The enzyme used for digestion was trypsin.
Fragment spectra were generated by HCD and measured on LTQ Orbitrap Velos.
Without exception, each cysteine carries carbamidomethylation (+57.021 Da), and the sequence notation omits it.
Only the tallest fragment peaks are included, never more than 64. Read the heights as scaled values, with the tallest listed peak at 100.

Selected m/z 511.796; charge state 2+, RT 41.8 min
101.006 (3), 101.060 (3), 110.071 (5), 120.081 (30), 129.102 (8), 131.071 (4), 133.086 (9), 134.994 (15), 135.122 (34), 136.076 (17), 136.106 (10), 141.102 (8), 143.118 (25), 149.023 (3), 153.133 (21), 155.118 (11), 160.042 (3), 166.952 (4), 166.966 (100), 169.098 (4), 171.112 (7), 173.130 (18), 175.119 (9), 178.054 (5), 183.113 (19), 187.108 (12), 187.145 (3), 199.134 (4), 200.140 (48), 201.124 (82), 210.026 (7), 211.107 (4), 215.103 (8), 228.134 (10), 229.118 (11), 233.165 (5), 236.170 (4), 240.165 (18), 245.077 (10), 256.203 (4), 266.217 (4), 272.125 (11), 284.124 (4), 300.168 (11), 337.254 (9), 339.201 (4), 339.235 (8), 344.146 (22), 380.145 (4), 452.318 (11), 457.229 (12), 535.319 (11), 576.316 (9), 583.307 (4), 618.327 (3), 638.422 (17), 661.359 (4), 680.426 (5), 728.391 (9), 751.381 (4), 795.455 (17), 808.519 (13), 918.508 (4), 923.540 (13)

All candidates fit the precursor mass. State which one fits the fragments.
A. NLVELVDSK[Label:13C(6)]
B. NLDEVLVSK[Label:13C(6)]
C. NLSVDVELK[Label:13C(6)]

It's B: NLDEVLVSK[Label:13C(6)]. Matched b and y ions: 4 for A, 7 for B and 4 for C.

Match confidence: 99%
What each peak is:
| m/z | ion |
|---|---|
| 135.122 | y1-18 |
| 136.106 | y1-17 |
| 153.133 | y1 |
| 200.140 | a2 |
| 211.107 | b2-17 |
| 228.134 | b2 |
| 240.165 | y2 |
| 339.235 | y3 |
| 452.318 | y4 |
| 680.426 | y6 |
| 795.455 | y7 |